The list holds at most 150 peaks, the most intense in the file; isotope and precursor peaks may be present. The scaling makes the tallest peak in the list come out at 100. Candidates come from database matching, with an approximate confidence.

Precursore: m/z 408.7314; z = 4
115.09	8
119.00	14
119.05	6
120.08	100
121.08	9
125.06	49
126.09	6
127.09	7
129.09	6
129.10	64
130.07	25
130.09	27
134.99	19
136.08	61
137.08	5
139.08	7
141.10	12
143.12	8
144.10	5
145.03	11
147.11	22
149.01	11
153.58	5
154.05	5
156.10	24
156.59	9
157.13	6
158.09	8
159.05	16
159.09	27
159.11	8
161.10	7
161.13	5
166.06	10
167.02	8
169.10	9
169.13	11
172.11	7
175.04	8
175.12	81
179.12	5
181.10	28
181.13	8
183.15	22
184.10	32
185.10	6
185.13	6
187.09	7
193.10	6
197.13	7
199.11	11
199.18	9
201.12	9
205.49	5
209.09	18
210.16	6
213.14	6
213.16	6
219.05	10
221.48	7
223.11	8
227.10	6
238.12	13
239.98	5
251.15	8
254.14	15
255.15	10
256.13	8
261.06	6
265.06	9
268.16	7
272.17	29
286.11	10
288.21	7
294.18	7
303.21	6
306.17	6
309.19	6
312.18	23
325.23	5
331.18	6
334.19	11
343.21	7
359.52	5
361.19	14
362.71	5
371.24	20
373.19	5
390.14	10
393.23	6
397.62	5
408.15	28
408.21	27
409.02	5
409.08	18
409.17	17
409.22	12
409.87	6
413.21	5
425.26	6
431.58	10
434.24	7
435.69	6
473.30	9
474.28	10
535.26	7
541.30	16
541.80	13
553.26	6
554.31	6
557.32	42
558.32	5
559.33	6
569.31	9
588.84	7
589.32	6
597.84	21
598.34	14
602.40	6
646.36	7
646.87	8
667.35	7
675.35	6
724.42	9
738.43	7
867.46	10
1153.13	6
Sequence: KVPYGSYILHIADR
Estimated confidence: good
Close rivals: none found
Mods: none | Elemental formula: C76H118N20O20 | Monoisotopic mass: 1630.8831 Da | Error: +8.2 ppm | Matched intensity: 15% | Source protein: HD-GYP domain-containing protein (KsCSTR_41550, Q1PXM8) | Protein's organism: Kuenenia stuttgartiensis | Observed mass: 1630.896 Da | Residues whose order the peaks leave open: K1-P3, Y4-S6, Y7-I8, A12-D13
Explained peaks:
136.08 imm(Y)
137.08 imm(Y) iso1
158.09 y1-17
175.12 y1
181.10 y3^2+
210.16 b2-18
306.17 y5^2+
325.23 b3
334.19 y8^3+
361.19 y3
362.71 y6^2+
474.28 y4
724.42 y6

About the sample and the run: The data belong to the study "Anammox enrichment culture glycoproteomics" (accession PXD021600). Species in the dataset: Candidatus Kuenenia stuttgartensis and Candidatus Brocadia sapporoensis. Experimental condition: material: enrichment culture biomass. Proteolysis was carried out with trypsin. Run on Q Exactive, fragmented with HCD.